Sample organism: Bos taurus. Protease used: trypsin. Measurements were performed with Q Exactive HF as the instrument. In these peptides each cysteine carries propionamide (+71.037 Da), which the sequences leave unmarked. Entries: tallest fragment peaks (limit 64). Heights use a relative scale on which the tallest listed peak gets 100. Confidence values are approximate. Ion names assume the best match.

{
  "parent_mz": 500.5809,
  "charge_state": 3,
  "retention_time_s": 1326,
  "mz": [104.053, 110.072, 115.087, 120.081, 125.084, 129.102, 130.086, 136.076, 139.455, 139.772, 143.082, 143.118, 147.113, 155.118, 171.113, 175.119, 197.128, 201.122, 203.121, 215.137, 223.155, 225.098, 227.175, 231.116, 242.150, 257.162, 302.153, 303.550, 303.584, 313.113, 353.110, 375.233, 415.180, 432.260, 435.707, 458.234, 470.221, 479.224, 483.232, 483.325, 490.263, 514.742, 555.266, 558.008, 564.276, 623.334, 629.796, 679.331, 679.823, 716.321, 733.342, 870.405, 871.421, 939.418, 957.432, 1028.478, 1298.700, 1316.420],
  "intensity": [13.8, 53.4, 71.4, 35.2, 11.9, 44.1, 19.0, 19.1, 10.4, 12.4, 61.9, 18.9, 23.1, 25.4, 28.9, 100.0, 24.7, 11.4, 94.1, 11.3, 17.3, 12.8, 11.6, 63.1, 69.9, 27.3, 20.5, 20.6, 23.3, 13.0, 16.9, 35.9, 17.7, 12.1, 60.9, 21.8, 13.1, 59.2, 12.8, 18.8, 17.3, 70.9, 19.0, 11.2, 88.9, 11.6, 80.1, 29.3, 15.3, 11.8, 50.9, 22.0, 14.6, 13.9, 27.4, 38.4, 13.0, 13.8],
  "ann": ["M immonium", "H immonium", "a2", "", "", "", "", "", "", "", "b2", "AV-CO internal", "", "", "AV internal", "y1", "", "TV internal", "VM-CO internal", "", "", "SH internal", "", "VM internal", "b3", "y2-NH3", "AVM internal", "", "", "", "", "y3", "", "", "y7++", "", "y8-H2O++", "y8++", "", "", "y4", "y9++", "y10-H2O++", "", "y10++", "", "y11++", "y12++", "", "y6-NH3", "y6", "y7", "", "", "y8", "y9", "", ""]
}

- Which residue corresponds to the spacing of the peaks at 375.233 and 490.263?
  With a residue mass of 115.027, aspartate (D) matches the gap of 115.030.

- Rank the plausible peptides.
  1) AAVMVASHNEDTVR | 0.99